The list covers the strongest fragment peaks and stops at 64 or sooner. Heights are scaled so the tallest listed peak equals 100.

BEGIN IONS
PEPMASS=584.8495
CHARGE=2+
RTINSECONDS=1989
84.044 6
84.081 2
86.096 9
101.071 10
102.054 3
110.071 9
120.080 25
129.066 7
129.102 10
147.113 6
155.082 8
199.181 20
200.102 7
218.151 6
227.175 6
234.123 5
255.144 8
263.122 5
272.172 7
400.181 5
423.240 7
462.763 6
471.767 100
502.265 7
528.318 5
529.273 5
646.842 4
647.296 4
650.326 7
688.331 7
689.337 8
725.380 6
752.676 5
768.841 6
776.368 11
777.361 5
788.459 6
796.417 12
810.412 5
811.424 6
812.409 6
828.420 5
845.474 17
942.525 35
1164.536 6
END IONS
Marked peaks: y1 at 147.113, y2 at 218.151, y7 at 788.459, y8 at 845.474, y8²⁺ at 423.240, y9 at 942.525, y9²⁺ at 471.767, y10²⁺ at 528.318, b2 at 227.175, y1-H2O at 129.102, y9-H2O²⁺ at 462.763, a2 at 199.181, internal PG at 155.082, imm(E-H2O) at 84.044, imm(K-NH3) at 84.081, imm(L/I) at 86.096, imm(E) at 102.054
Sequences that fit: {"LLPGVDKEVAK": 0.99}
PTMs: none
Calculated mass: 1167.6863 Da
Precursor mass error: -1.6 ppm
Intensity explained: 55%
Cleavages seen: 6 of 10

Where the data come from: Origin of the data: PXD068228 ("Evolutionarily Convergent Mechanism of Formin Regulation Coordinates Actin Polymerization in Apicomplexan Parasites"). The material is from Toxoplasma gondii ME49. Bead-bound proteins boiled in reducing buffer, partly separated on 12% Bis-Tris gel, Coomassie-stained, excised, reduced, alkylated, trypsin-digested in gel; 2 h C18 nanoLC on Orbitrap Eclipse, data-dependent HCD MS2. Conditions of this sample: strain: ME49; extract: in-gel tryptic digest. Cleavage enzyme: trypsin. Measured on Orbitrap Eclipse.